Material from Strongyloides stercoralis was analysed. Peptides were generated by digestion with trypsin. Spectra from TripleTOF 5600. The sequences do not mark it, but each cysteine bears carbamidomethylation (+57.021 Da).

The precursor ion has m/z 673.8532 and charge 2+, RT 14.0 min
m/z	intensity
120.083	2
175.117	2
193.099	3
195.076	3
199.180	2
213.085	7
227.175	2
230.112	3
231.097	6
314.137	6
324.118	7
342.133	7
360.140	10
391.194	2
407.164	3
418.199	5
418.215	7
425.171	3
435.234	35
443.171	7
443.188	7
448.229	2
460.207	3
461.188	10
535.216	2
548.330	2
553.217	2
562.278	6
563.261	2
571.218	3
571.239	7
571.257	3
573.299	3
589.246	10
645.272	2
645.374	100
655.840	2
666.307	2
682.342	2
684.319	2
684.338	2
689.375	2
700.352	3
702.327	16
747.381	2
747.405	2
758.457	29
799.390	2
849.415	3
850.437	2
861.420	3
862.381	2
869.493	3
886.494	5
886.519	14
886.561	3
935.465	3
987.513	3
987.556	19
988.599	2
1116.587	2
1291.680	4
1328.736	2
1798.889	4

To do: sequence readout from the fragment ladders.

Since the precursor at m/z 673.8532 has charge 2+, its neutral mass is 1345.692 Da.

Beginning at water plus a proton (19.018), read the y ions from the C-terminus:
y1 175.117: +156.099 = R
y3 435.234: +260.117 = possibly L/I + M(+15.99), or P + Y (order not shown)
y4 548.330: +113.096 = L/I
y5 645.374: +97.044 = P
y6 758.457: +113.083 = L/I
y7 886.519: +128.062 = Q
y8 987.556: +101.037 = T
y9 1116.587: +129.031 = E
Subtract the last y ion from the whole peptide (MH+): 230.11 = possibly M + V (order not shown)

Reading from the N-terminal end, the b series starts at a proton (1.007):
b2 231.097: +230.090 = possibly E + T, or M + V (order not shown)
b3 360.140: +129.043 = E
b4 461.188: +101.048 = T
b5 589.246: +128.058 = Q
b6 702.327: +113.081 = L/I
b7 799.390: +97.063 = P

The steps fix (230.090 Da)ETQLPL(260.117 Da)R, where a mass stands for residues that they leave open. I and L are not distinguished.

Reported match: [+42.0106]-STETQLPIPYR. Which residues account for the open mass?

Gap 230.090 -> [+42.0106]-ST (230.090)
Gap 260.117 -> PY (260.116)
Its calculated mass is 1345.688 Da, and the precursor gives 1345.692.

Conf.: near certain, 99%
Peak identities: 175.117 [y(1)+]; 213.085 [b(2)-H2O+]; 230.112 [int(TQ)]; 231.097 [b(2)+]; 342.133 [b(3)-H2O+]; 360.140 [b(3)+]; 418.215 [y(3)-NH3+]; 435.234 [y(3)+]; 443.171 [b(4)-H2O+]; 460.207 [int(TETQ)]; 461.188 [b(4)+]; 548.330 [y(4)+]; 571.239 [b(5)-H2O+]; 589.246 [b(5)+]; 645.374 [y(5)+]; 684.319 [b(6)-H2O+]; 702.327 [b(6)+]; 758.457 [y(6)+]; 799.390 [b(7)+]; 869.493 [y(7)-NH3+]; 886.519 [y(7)+]; 987.556 [y(8)+]; 1116.587 [y(9)+]